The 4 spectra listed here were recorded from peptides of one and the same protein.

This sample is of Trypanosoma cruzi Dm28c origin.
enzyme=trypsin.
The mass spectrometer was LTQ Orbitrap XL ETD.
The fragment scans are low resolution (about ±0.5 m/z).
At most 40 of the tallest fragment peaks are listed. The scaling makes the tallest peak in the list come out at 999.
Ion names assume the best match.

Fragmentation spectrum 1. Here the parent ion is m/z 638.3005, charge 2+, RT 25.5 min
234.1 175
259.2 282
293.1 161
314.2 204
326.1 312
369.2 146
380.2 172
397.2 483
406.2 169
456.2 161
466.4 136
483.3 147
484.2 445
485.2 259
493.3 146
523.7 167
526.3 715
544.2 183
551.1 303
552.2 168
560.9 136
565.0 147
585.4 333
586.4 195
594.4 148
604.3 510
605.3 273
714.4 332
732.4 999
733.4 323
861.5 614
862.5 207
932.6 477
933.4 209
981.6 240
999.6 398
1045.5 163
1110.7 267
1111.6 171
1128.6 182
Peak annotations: {"406.2": "y3+ +EEE", "604.3": "y5+ +PT", "732.4": "y6+ +K", "861.5": "y7+ +E", "932.6": "y8+ +A", "1045.5": "y9+ +L", "523.7": "y9++", "544.2": "b5+", "999.6": "b9+", "1128.6": "b10+ +E", "259.2": "y2-H2O+", "397.2": "b4-H2O+", "526.3": "b5-H2O+", "981.6": "b9-H2O+", "1110.7": "b10-H2O+", "565.0": "b10++ or y10-H2O++", "733.4": "y6+ M+1", "862.5": "y7+ M+1", "933.4": "y8+ M+1"}
Peptide call: ETLAEKPTEEE
Estimated confidence: 0.99
Could also be: none

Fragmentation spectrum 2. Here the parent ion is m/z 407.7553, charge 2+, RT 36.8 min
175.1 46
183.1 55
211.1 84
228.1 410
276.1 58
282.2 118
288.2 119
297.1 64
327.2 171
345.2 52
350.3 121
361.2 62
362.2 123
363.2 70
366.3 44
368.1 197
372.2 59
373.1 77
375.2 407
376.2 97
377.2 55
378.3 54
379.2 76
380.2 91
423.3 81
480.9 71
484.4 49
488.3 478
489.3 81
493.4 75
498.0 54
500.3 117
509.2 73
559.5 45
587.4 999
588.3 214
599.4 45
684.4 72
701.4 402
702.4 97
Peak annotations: {"276.1": "y2+ +EK", "375.2": "y3+ +V", "488.3": "y4+ +I", "587.4": "y5+ +V", "701.4": "y6+ +N", "228.1": "b2+ +IN", "327.2": "b3+ +V", "684.4": "y6-NH3+", "211.1": "b2-NH3+", "423.3": "b4-NH3+", "376.2": "y3+ M+1", "489.3": "y4+ M+1", "588.3": "y5+ M+1", "702.4": "y6+ M+1"}
Peptide call: INVIVEK
Estimated confidence: 0.95
Could also be: none

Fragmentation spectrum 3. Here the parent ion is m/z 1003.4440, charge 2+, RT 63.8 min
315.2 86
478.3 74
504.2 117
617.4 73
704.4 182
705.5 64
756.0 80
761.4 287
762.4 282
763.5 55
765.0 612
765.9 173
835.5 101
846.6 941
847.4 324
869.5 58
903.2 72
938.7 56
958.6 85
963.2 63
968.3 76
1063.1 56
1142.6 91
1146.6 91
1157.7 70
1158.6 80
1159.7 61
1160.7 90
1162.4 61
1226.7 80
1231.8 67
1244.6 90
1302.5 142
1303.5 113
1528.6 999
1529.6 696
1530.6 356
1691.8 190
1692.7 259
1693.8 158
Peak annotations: {"504.2": "y4+", "617.4": "y5+ +L", "835.5": "y7+ +MS", "1142.6": "y9+ +C(+57.02)F", "1528.6": "y12+ +PEC(+57.02)", "765.0": "y12++", "1691.8": "y13+ +Y", "846.6": "y13++", "903.2": "y14++ +I", "315.2": "b3+ +NSI", "478.3": "b4+ +Y", "1302.5": "b10+", "756.0": "y12-H2O++", "704.4": "y6+ or b6+", "1303.5": "b10+ M+1", "1529.6": "y12+ M+1"}
Peptide call: NSIYPEC(+57.02)C(+57.02)FMSLTLDR
Estimated confidence: 0.99
Could also be: none

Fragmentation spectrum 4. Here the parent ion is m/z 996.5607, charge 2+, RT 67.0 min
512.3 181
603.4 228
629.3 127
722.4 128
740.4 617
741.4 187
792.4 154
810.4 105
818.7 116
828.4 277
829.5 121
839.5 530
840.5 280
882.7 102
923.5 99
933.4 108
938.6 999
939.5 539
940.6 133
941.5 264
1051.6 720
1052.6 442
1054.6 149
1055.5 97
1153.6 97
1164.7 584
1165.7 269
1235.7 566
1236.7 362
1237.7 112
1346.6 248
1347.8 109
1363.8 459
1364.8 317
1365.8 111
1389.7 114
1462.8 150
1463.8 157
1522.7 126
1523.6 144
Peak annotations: {"603.4": "y5+", "740.4": "y6+ +H", "839.5": "y7+ +V", "938.6": "y8+ +V", "1051.6": "y9+ +I", "1164.7": "y10+ +L", "1235.7": "y11+ +A", "1363.8": "y12+ +Q", "1462.8": "y13+ +V", "882.7": "y16++ +ETA", "629.3": "b6+", "828.4": "b8+ +QA", "941.5": "b9+ +L", "1054.6": "b10+ +I", "1153.6": "b11+ +V", "1389.7": "b13+ +VH", "722.4": "y6-H2O+", "512.3": "b5-H2O+", "810.4": "b8-H2O+", "923.5": "b9-H2O+", "741.4": "y6+ M+1", "829.5": "b8+ M+1", "840.5": "y7+ M+1", "939.5": "y8+ M+1", "1052.6": "y9+ M+1", "1055.5": "b10+ M+1", "1165.7": "y10+ M+1", "1236.7": "y11+ M+1", "1364.8": "y12+ M+1", "1463.8": "y13+ M+1"}
Peptide call: DIETAVQALIVVHSQQLK
Estimated confidence: 0.99
Could also be: none

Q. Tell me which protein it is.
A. RRM domain-containing protein (TCDM_04393, V5BL51).

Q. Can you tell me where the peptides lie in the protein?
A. INVIVEK (92-98), NSIYPECCFMSLTLDR (152-167), DIETAVQALIVVHSQQLK (431-448), ETLAEKPTEEE (480-490).

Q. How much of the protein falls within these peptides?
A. 11% coverage, from 52 of 490 residues.